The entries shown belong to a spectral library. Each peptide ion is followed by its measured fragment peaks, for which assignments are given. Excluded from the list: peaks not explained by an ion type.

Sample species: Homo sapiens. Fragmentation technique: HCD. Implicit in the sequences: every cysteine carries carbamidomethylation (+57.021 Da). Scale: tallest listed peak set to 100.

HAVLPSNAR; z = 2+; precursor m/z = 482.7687
110.071 62 immonium H
158.092 1 y1-NH3
175.119 10 y1
181.108 41 a2
209.103 100 b2
246.155 1 y2
281.125 1 int. PSN-H2O
290.160 48 b3-H2O
299.135 2 int. PSN
308.171 26 b3
370.171 5 int. PSNA
393.259 1 a4
421.255 9 b4
447.228 2 y4
473.761 7 prec-H2O^2
526.273 4 y5-H2O
527.256 13 y5-NH3
544.283 58 y5
639.356 2 y6-H2O
640.345 4 y6-NH3
657.366 45 y6
756.434 92 y7
827.471 54 y8
Probability: 99%

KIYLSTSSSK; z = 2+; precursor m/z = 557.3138
84.082 66 immonium K-NH3
86.097 13 immonium L/I
101.108 5 a1
129.103 100 y1-H2O
130.086 8 y1-NH3
136.076 9 immonium Y
147.113 10 y1
214.192 3 a2
224.176 3 b2-H2O
225.160 4 b2-NH3
242.187 7 b2
408.207 4 y4
509.257 4 y5
548.795 5 prec-NH3^2
596.288 11 y6
709.375 10 y7
872.436 35 y8
985.522 10 y9
Probability: 99%

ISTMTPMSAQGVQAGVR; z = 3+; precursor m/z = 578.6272
129.103 19 int. GV-CO
157.097 8 int. GV
173.129 10 a2
175.119 19 y1
200.103 8 int. AQ
201.106 11 int. PM-CO
201.124 36 b2
229.100 8 int. PM
233.095 9 int. TM
284.161 13 b3-H2O
298.121 11 int. PMS-H2O
316.132 12 int. PMS
331.209 19 y3
402.246 34 y4
513.276 11 y5-NH3
515.228 10 int. PMSAQ
530.306 61 y5
534.259 9 b5
600.812 18 y12^2
629.373 21 y6
651.332 8 y13^2
686.395 100 y7
797.430 15 y8-NH3
814.454 37 y8
885.496 12 y9
972.521 25 y10
1200.622 8 y12
Probability: 99%

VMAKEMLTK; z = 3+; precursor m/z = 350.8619
74.061 9 y1^2
84.082 60 immonium K-NH3
86.097 49 immonium L/I
104.053 30 immonium M
129.102 100 y1-H2O
130.086 24 y1-NH3
147.113 34 y1
200.139 8 int. AK
203.122 23 a2
248.160 15 y2
361.244 5 y3
375.214 10 y6^2
410.734 21 y7^2
476.254 21 y8^2
492.282 8 y4
603.315 6 y5-H2O
621.328 24 y5
749.424 12 y6
820.462 10 y7
Probability: 99%

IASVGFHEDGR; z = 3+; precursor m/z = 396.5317
110.072 18 immonium H
120.081 12 immonium F
157.134 39 a2
158.093 5 y1-NH3
159.077 5 int. AS
159.113 46 int. SV-CO
175.119 16 y1
185.129 17 b2
187.108 12 int. SV
215.114 5 y2-NH3
232.140 100 y2
244.130 11 int. SVG
267.108 6 int. HE
285.134 6 int. FH
307.138 47 y5^2
342.156 5 int. GFH
347.167 20 y3
380.672 8 y6^2
382.135 9 int. HED
409.183 27 y7^2
458.718 9 y8^2
476.210 36 y4
502.234 8 y9^2
528.746 6 y10-H2O^2
613.269 52 y5
760.336 10 y6
817.358 45 y7
Probability: 99%